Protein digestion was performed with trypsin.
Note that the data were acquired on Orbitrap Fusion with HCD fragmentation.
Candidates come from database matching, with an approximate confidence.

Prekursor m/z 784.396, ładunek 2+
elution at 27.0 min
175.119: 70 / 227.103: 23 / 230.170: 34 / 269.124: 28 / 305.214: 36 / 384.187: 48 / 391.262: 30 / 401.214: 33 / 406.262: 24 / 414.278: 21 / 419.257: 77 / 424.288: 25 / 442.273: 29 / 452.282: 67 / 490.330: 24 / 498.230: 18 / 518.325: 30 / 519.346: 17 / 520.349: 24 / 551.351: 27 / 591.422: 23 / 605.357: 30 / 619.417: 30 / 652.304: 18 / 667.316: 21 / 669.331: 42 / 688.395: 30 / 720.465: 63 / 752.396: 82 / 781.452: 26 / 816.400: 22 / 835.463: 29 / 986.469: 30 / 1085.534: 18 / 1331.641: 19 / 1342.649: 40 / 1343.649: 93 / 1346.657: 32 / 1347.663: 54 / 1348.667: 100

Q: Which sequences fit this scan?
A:
  [TMTpro]-NVSM[Oxidation]FPGNPER (0.99)

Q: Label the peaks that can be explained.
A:
mz,ion
175.119,y1
401.214,y3
669.331,y6
816.400,y7
419.257,b1
518.325,b2
605.357,b3
752.396,b4
384.187,y3-NH3
498.230,y4-NH3
652.304,y6-NH3
986.469,y9-CH4SO
1085.534,y10-CH4SO
688.395,b4-CH4SO
835.463,b5-CH4SO
391.262,a1
490.330,a2
269.124,internal PGN
305.214,tag ion

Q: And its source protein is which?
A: Solute carrier family 12 member 5 (Slc12a5, Q63633), residues 833 to 843.

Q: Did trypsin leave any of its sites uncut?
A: No site was missed.

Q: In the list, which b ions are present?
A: b1, b2, b3 and b4.